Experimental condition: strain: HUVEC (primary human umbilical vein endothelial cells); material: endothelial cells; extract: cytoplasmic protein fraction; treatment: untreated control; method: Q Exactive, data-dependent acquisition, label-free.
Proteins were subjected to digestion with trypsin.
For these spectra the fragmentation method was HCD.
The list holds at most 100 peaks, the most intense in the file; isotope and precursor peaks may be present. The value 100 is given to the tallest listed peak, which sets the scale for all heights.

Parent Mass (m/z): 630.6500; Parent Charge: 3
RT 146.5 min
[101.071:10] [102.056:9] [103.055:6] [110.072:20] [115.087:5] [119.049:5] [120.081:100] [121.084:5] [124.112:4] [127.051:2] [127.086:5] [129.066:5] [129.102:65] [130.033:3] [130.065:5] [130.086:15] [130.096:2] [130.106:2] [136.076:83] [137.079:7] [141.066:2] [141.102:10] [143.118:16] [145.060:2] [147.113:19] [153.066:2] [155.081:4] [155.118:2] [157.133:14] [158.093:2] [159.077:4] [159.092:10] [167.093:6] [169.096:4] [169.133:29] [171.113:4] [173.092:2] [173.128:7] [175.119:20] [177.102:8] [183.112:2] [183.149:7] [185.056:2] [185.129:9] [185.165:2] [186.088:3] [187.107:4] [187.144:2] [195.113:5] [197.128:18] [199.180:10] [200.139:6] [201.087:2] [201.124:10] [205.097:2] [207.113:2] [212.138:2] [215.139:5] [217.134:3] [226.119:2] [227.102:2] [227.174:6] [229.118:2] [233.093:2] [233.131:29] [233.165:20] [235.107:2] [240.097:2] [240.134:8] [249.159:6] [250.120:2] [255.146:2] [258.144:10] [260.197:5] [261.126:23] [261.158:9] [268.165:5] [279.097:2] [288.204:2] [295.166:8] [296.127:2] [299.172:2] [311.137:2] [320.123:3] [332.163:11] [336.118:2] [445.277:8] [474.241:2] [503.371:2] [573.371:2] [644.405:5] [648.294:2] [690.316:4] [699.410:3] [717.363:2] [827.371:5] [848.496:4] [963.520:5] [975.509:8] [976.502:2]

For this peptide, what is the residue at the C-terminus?
That is lysine (K).

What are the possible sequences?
{"M(ox)LAIYDGFDGFAKGQIK": "90%"}

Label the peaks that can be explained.
* 101.071 = imm. Q
* 120.081 = imm. F
* 121.084 = imm. F isotope
* 129.102 = y1-H2O
* 130.086 = y1-NH3
* 136.076 = imm. Y
* 137.079 = imm. Y isotope
* 147.113 = y1
* 197.128 = b2-CH4SO
* 233.131 = a2
* 260.197 = y2
* 261.126 = b2
* 268.165 = b3-CH4SO
* 299.172 = internal GQI
* 320.123 = internal DGF
* 332.163 = b3
* 336.118 = internal YDG
* 445.277 = y4
* 573.371 = y5
* 644.405 = y6
* 848.496 = y8
* 963.520 = y9

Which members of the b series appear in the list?
b2 and b3.

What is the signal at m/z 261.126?
The ion observed at m/z 261.126 is b2. It represents the first 2 residues (ML), charge 1+.